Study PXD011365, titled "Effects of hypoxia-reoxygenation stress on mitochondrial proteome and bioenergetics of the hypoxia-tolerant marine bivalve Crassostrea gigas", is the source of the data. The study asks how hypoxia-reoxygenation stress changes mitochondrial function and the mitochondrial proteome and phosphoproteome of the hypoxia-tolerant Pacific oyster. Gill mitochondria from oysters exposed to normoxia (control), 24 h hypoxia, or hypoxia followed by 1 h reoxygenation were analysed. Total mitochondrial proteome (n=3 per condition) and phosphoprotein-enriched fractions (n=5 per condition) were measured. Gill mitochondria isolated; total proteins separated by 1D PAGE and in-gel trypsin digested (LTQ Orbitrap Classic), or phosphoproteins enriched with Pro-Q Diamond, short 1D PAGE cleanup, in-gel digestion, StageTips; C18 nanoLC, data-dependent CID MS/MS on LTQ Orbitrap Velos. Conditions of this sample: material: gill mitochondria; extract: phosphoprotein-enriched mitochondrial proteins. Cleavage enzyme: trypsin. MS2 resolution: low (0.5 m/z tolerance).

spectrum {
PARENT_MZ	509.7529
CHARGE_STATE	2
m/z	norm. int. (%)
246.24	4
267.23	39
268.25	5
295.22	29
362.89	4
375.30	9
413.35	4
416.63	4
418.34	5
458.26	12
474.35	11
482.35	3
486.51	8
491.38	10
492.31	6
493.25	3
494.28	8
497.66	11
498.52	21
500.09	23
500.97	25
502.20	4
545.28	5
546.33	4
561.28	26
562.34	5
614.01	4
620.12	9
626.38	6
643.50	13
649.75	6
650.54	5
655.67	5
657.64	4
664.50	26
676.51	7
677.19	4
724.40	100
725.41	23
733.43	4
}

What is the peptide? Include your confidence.
#1 FFYSVEAR: 99%

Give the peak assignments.
246.24 y2 | 267.23 a2 | 295.22 b2 | 362.89 y6++ | 375.30 y3 | 458.26 b3 | 474.35 y4 | 500.97 p-H2O++ | 545.28 b4 | 561.28 y5 | 562.34 y5 13C | 626.38 b5-H2O | 724.40 y6 | 725.41 y6 13C